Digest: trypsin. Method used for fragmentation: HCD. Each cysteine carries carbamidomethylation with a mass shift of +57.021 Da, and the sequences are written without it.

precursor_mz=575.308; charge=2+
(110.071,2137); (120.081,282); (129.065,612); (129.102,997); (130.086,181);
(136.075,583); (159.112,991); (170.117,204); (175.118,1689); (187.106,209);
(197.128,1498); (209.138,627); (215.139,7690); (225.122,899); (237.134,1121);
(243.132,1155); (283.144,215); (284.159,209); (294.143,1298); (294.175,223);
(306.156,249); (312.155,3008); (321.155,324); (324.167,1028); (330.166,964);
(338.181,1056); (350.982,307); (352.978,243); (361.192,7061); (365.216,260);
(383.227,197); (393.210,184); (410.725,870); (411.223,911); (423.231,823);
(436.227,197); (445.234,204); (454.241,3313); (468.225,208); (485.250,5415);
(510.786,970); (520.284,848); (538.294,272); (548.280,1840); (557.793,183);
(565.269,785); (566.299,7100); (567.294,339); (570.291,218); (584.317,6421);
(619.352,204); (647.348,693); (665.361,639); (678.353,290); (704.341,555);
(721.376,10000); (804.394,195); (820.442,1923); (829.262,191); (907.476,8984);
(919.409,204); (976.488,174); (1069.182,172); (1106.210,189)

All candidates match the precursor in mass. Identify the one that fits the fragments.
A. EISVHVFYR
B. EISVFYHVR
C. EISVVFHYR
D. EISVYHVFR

EISVHVFYR, option A. Count of matched b and y ions: 14 for A, 10 for B, 11 for C and 10 for D.

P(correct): 0.99
Peaks accounted for: imm(H) 110.071, imm(F) 120.081, imm(Y) 136.075, int. SV-CO 159.112, y(1)+ 175.118, int. SV 187.106, int. VH-CO 209.138, a(2)+ 215.139, b(2)-H2O+ 225.122, int. VH 237.134, b(2)+ 243.132, int. SVH-H2O 306.156, b(3)-H2O+ 312.155, y(2)-NH3+ 321.155, int. SVH 324.167, b(3)+ 330.166, y(2)+ 338.181, y(5)++ 361.192, y(6)++ 410.725, b(4)-H2O+ 411.223, int. SVHV 423.231, y(7)-H2O++ 445.234, y(7)++ 454.241, y(3)-NH3+ 468.225, y(3)+ 485.250, y(8)++ 510.786, b(5)-H2O+ 548.280, y(4)-NH3+ 567.294, y(4)+ 584.317, b(6)-H2O+ 647.348, b(6)+ 665.361, y(5)+ 721.376, y(6)+ 820.442, y(7)+ 907.476